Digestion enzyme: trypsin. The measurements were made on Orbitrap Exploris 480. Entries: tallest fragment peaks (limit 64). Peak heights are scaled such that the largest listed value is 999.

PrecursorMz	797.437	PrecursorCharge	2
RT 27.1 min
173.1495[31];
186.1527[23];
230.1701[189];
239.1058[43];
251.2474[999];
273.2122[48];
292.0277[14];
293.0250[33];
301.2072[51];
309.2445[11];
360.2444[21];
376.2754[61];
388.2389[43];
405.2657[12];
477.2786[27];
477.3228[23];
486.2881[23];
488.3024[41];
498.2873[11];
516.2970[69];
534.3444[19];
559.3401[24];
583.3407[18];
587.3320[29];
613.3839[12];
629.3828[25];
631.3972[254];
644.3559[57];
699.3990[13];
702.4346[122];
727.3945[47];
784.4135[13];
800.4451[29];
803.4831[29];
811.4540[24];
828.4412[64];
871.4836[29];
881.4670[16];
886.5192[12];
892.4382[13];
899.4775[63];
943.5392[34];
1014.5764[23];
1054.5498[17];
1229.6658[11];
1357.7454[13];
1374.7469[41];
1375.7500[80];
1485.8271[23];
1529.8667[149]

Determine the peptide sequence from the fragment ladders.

Taking the precursor at m/z 797.437 with its charge of 2+, we get a neutral mass of 1592.859 Da.

For the y series, read from the C-terminus and start from water plus a proton (19.018):
y1 376.2754: +357.2576 = K(+229.16)
y2 477.3228: +101.0474 = T
y3 534.3444: +57.0216 = G
y4 631.3972: +97.0528 = P
y5 702.4346: +71.0374 = A
y6 803.4831: +101.0485 = T
Remaining mass between the last y ion and MH+: 790.38 = an unresolved gap

We read the b series from the N-terminus, starting from a proton (1.007):
b1 301.2072: +300.1999 = A with the terminal +229.16
b2 388.2389: +87.0317 = S
b3 516.2970: +128.0581 = Q
b4 587.3320: +71.0350 = A
b5 644.3559: +57.0239 = G
b7 892.4382: +248.0823 = possibly M(+15.99) + T (order not shown)

b 644.3559 plus y 803.4831 differs from the neutral mass plus two protons by 147.03 = M(+15.99)

The peptide comes out as [TMT6plex]-ASQAGM[Oxidation]TAPGTK[TMT6plex], calculated mass 1592.860 Da.

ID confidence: 99%
Peak annotations:
tag ion	230.1701
a1	273.2122
b1	301.2072
a2	360.2444
y1	376.2754
b2	388.2389
y2	477.3228
a3	488.3024
b3-H2O	498.2873
b3	516.2970
y3	534.3444
a4	559.3401
b4	587.3320
y4-H2O	613.3839
y4	631.3972
b5	644.3559
y5	702.4346
b6-CH4SO	727.3945
y6	803.4831
b7-CH4SO	828.4412
y7-CH4SO	886.5192
b7	892.4382
b8-CH4SO	899.4775
y8-CH4SO	943.5392
y9-CH4SO	1014.5764
y11-CH4SO	1229.6658